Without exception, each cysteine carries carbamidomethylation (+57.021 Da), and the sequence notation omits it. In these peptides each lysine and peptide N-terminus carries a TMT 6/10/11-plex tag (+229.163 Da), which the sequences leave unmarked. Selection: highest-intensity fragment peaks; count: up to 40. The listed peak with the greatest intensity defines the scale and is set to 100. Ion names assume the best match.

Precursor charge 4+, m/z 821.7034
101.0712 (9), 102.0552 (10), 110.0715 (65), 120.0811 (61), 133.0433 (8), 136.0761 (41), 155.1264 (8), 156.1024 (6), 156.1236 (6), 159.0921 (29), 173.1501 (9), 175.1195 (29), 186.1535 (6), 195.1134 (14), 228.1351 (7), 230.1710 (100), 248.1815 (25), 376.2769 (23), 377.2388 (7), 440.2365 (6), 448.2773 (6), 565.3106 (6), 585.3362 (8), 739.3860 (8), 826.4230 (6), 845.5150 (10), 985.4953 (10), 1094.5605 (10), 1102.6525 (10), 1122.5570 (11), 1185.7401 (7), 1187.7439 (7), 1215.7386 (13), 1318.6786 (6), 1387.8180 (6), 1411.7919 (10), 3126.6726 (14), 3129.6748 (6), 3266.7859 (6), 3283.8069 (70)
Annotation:
175.1195,y1 +R
440.2365,y3 +HQ
739.3860,y6 +AVE
1411.7919,y10
845.5150,b3 +EKE
1102.6525,b6 +ISG
1215.7386,b7 +L
1187.7439,a7
3283.8069,precursor
101.0712,Q immonium
102.0552,E immonium
110.0715,H immonium
159.0921,W immonium
230.1710,whole tag
Proposed sequence: EKEISGLWNELDSLKDAVEHQR (high, 90%)
Modifications: only the fixed ones; Calculated mass: 3282.7817 Da; Mass error: +0.9 ppm; Matched intensity: 54%; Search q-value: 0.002; Species: Homo sapiens

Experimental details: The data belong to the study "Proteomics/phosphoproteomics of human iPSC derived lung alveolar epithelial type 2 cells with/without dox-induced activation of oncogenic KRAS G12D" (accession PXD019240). The analysed material came from Homo sapiens. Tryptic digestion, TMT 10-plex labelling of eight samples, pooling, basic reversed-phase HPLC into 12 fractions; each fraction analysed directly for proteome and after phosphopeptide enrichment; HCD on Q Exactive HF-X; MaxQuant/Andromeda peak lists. Sample conditions: strain: iPSC line with NKX2-1 GFP and SFTPC tdTomato reporters; material: iPSC-derived alveolar epithelial type 2 cells; genotype: doxycycline-inducible KRAS G12D in AAVS1; extract: whole proteome; tmt mix: doxycycline vs vehicle. The enzyme used for digestion was trypsin. Tandem mass spectra were obtained on Q Exactive HF-X. Fragment m/z values are singly charged equivalents where a charge could be assigned, and as recorded otherwise.